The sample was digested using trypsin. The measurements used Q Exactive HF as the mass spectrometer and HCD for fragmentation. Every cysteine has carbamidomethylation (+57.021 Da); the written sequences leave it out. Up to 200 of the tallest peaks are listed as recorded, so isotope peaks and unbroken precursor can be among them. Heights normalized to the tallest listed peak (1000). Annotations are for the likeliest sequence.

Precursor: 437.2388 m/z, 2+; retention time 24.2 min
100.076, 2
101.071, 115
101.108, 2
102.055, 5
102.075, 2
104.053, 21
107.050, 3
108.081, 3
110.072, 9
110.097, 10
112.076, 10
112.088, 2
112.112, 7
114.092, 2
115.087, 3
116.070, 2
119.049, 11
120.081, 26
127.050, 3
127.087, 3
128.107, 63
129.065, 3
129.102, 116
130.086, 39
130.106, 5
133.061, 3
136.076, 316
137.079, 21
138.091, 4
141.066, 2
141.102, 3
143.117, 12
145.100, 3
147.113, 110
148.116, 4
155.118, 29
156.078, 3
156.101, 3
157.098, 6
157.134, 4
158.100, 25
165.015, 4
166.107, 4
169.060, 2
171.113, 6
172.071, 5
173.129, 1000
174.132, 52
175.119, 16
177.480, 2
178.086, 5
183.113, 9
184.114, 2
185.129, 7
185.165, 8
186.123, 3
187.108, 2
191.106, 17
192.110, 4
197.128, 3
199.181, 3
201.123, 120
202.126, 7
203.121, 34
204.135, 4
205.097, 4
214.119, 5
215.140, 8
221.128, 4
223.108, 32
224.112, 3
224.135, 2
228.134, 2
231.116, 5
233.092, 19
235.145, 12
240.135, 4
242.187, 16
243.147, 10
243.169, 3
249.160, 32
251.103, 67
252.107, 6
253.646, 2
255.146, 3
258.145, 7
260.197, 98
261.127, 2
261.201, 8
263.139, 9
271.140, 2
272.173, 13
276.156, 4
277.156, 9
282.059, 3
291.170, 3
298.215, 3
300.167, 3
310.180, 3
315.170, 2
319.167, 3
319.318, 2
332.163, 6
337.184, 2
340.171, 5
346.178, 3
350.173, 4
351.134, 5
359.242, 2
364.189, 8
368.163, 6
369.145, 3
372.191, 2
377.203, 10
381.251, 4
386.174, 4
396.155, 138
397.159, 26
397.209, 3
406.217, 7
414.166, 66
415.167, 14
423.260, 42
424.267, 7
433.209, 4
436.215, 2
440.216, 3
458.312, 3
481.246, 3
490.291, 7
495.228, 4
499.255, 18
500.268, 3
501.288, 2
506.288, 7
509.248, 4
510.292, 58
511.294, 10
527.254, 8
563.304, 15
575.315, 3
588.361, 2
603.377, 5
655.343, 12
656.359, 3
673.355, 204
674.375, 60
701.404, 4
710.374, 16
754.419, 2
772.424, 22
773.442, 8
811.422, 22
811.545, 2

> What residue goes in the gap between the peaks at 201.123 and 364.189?
Gap: 163.066 | Match: tyrosine (Y) | Residue mass: 163.063

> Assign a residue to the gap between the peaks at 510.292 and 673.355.
The gap amounts to 163.063; the matching residue is tyrosine (Y) at residue mass 163.063.

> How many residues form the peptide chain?
Its length is 7 residues.

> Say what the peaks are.
147.113 -> y1 +K | 260.197 -> y2 +I | 423.260 -> y3 +Y | 510.292 -> y4 +S | 673.355 -> y5 +Y | 337.184 -> y5^2 | 772.424 -> y6 +V | 201.123 -> b2 +TV | 364.189 -> b3 +Y | 129.102 -> y1-18 | 130.086 -> y1-17 | 242.187 -> y2-18 | 243.169 -> y2-17 | 655.343 -> y5-18 | 754.419 -> y6-18 | 183.113 -> b2-18 | 346.178 -> b3-18 | 433.209 -> b4-18 | 173.129 -> a2 | 223.108 -> internal YS-28 | 233.092 -> internal YS-18 | 235.145 -> internal VY-28 | 249.160 -> internal YI-28 | 251.103 -> internal YS | 263.139 -> internal VY | 277.156 -> internal YI | 332.163 -> internal VYS-18 | 350.173 -> internal VYS | 396.155 -> internal YSY-18 | 414.166 -> internal YSY | 101.108 -> immonium K | 136.076 -> immonium Y | 130.106 -> y1-18 isotope | 137.079 -> immonium Y isotope | 148.116 -> y1 isotope | 174.132 -> a2 isotope | 184.114 -> b2-18 isotope | 202.126 -> b2 isotope | 224.112 -> internal YS-28 isotope | 252.107 -> internal YS isotope | 261.201 -> y2 isotope | 397.159 -> internal YSY-18 isotope | 415.167 -> internal YSY isotope | 424.267 -> y3 isotope | 511.294 -> y4 isotope

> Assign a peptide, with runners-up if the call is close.
TVYSYIK
ID confidence: 0.99